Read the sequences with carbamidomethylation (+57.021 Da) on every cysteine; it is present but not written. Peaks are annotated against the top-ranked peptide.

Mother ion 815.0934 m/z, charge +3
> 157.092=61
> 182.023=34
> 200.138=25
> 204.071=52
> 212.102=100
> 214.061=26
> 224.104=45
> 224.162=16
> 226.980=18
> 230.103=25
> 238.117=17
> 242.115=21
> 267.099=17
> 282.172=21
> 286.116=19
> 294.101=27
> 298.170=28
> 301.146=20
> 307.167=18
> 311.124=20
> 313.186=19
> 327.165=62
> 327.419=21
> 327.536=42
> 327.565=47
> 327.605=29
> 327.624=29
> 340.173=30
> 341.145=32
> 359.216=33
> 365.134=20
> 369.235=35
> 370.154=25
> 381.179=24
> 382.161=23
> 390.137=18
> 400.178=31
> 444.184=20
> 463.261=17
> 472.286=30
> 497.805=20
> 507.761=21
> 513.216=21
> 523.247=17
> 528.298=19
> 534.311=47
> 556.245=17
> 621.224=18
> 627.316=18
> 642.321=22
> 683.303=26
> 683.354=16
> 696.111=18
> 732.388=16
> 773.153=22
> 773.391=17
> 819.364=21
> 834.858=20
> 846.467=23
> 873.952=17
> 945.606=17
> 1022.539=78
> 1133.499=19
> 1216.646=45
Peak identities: 1022.539 -> y18++; 157.092 -> a2+; 224.104 -> b3-H2O+; 400.178 -> b5+; 472.286 -> y4+; 298.170 -> int PVT; 382.161 -> b5-H2O+; 242.115 -> b3+; 528.298 -> y9++; 873.952 -> y15++
Putative IDs:
#1 SPGSAPVTVIYSNDKRPSDIPSR | fairly high
PTMs: none; Monoisotopic mass: 2442.2503 Da; Share of listed intensity explained: 20%; Cleavages seen: 5 of 22; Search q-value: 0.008; Protein: Ig-like domain-containing protein (A0A8V0ZZD4); Organism: Gallus gallus; Observed mass: 2442.258 Da

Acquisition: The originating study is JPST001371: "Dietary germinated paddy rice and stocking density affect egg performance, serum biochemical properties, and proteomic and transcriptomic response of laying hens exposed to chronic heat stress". The analysed material came from Gallus gallus. The sample: strain: Hy-line Brown; material: serum; heat stress: chronic cyclic 27-35 °C; method: nanoLC-MS/MS Q-TOF positive mode. Protein cleavage by trypsin.